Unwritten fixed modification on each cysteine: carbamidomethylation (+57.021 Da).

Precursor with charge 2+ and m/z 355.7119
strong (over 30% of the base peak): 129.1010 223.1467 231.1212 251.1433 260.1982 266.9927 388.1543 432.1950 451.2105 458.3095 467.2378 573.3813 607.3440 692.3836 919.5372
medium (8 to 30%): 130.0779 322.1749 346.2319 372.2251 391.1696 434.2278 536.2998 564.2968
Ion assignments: none
Candidate: no peptide assigned

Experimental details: The specimen is from Mus musculus. The proteins underwent trypsin digestion. MS/MS acquired on TripleTOF 5600.